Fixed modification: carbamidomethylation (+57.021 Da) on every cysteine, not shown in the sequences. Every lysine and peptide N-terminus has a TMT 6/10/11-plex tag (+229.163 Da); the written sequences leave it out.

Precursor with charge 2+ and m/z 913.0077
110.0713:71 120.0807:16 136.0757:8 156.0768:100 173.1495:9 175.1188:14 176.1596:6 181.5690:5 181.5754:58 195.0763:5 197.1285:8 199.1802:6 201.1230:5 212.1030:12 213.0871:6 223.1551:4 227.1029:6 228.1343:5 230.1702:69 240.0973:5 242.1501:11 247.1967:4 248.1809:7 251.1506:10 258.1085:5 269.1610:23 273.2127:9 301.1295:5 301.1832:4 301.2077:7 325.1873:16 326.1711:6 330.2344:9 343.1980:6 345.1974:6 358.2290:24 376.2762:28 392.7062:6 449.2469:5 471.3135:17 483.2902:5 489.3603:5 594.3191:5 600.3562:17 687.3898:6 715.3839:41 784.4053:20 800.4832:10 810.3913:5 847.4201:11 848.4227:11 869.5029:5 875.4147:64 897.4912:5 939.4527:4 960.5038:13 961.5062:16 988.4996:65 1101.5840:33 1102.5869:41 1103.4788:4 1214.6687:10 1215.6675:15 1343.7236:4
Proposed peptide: QLEDCLILQTLLH, 99%
Precursor error: -0.5 ppm
Intensity explained: 66%
Cleavages seen: 11 of 12
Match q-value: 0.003
Protein match: Rab3 GTPase-activating protein non-catalytic subunit (Rab3gap2, Q8BMG7)
Protein positions: 890-902
Precursor neutral mass: 1824.001 Da
Order taken from the database: T10-L11
Peak annotations: 110.0713 [imm(H)] | 156.0768 [y(1)] | 230.1702 [intact tag] | 242.1501 [int(LQ)] | 251.1506 [y(2)-H2O] | 269.1610 [y(2)] | 325.1873 [int(LQT-H2O)] | 330.2344 [a(1)] | 343.1980 [int(LQT)] | 358.2290 [b(1)] | 471.3135 [b(2)] | 483.2902 [y(4)] | 600.3562 [b(3)] | 687.3898 [a(4)] | 715.3839 [b(4)] | 847.4201 [a(5)] | 848.4227 [a(5) 13C] | 875.4147 [b(5)] | 960.5038 [a(6)] | 988.4996 [b(6)] | 1101.5840 [b(7)] | 1102.5869 [b(7) 13C] | 1214.6687 [b(8)] | 1215.6675 [b(8) 13C]

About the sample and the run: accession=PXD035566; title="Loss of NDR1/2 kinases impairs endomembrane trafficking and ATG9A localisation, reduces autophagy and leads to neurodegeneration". Biological source: Mus musculus. Conditions of this sample: strain: C57BL/6J background; material: hippocampus; time: postnatal day 20; extract: total proteome (phospho-enrichment flow-through), high-pH reversed-phase fraction; tmt mix: 5 control and 5 Ndr1/2 double knockout hippocampi; fraction: high-pH fraction 4. The digestion used trypsin. Note that the data were acquired on Orbitrap Eclipse with HCD fragmentation.